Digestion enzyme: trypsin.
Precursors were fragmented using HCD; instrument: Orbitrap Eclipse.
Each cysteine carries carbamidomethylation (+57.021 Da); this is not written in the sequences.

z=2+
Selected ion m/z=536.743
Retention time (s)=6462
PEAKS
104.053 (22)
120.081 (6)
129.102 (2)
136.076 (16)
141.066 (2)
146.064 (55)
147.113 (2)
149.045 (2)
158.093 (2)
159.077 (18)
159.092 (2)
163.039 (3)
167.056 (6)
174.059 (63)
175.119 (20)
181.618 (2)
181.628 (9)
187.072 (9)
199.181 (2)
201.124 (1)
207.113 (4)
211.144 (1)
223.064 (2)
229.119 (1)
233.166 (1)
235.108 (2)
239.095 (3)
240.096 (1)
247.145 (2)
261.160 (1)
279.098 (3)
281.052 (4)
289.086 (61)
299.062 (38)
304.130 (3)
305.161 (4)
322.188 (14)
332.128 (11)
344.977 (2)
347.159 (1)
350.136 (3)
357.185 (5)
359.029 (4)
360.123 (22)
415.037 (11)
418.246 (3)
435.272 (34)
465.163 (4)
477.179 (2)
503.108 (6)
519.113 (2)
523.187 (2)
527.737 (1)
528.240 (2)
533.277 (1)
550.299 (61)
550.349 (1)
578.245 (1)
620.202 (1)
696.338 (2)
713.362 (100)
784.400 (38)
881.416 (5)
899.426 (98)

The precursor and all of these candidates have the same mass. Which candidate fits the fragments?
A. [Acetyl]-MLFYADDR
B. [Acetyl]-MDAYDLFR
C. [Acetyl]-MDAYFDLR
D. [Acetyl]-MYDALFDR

Option B: [Acetyl]-MDAYDLFR. For the b and y ions, the match counts are 3 for A, 12 for B, 10 for C and 5 for D.

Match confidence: 99%
Ion assignments: 713.36 -> y5 | 899.43 -> y7 | 174.06 -> b1 | 550.30 -> y4 | 289.09 -> b2 | 146.06 -> a1 | 784.40 -> y6 | 435.27 -> y3 | 360.12 -> b3 | 104.05 -> imm. M | 175.12 -> y1 | 159.08 -> int DA-CO | 136.08 -> imm. Y | 322.19 -> y2 | 332.13 -> a3 | 187.07 -> int DA | 120.08 -> imm. F | 881.42 -> y7-H2O | 357.19 -> y5++ | 207.11 -> int AY-CO | 305.16 -> y2-NH3 | 465.16 -> int DAYD | 350.14 -> int DAY | 279.10 -> int YD | 418.25 -> y3-NH3 | 235.11 -> int AY | 523.19 -> b4 | 696.34 -> y5-NH3 | 158.09 -> y1-NH3 | 201.12 -> int DL-CO | 233.17 -> int LF-CO | 229.12 -> int DL | 533.28 -> y4-NH3 | 527.74 -> precursor-H2O++ | 620.20 -> b5-H2O | 261.16 -> int LF